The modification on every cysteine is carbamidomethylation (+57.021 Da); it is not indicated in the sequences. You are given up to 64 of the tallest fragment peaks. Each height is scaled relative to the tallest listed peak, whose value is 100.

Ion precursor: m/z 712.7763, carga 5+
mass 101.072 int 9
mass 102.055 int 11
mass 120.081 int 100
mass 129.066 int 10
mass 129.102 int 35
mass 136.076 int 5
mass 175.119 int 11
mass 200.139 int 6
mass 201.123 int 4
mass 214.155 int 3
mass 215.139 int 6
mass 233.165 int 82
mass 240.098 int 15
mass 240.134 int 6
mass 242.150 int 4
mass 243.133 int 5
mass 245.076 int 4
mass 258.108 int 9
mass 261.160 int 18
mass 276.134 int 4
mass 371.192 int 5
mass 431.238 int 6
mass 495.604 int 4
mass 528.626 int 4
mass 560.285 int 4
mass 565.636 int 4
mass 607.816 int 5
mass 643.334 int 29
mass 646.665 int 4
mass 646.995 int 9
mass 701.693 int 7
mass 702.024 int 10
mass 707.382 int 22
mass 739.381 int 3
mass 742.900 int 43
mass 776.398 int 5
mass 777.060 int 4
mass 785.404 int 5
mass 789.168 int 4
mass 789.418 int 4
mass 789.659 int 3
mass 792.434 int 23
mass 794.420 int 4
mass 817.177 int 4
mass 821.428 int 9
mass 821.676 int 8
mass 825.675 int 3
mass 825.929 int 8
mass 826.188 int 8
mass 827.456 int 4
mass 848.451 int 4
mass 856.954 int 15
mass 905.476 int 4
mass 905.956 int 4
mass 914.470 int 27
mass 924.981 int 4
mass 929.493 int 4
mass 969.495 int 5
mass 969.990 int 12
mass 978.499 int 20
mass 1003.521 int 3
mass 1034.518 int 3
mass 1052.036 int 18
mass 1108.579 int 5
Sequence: FIEQEKAKLEQLFQDEVAKAQQLREEQQR
Probability: 99%
Modified residues: none | Formula: C155H251N45O51 | Error: +0.6 ppm | Explained intensity: 78% | Species: Homo sapiens | Order taken from the database: F1-I2, E3-A7, K8-Q11, Q21-E25
Fragment matches:
immonium Q	101.07
immonium E	102.06
immonium F	120.08
y1	175.12
internal-KA	200.14
internal-QL-CO	214.16
internal-IE-CO	215.14
a2	233.17
internal-EQ-H2O	240.10
internal-QL	242.15
internal-IE	243.13
internal-DE	245.08
internal-EQ	258.11
b2	261.16
internal-FQ	276.13
internal-IEQ	371.19
y3	431.24
y12³⁺	495.60
y13³⁺	528.63
y4	560.29
y9²⁺	607.82
y10²⁺	643.33
y17³⁺	701.69
y17³⁺+i	702.02
y11²⁺	707.38
y18³⁺	739.38
y12²⁺	742.90
y13²⁺	792.43
b13-NH3²⁺	794.42
y14-NH3²⁺	848.45
y14²⁺	856.95
y22³⁺	905.48
y15-NH3²⁺	905.96
y15²⁺	914.47
y16-H2O²⁺	969.50
y16-NH3²⁺	969.99
y16²⁺	978.50
y17²⁺	1052.04
y18²⁺	1108.58

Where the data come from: Species: Homo sapiens. Sample details: material: peripheral blood mononuclear cells; treatment: inflammatory stimulation plus dexamethasone; extract: nuclear proteins; method: Q Exactive LC-MS/MS. Enzyme: trypsin. Ions fragmented via HCD.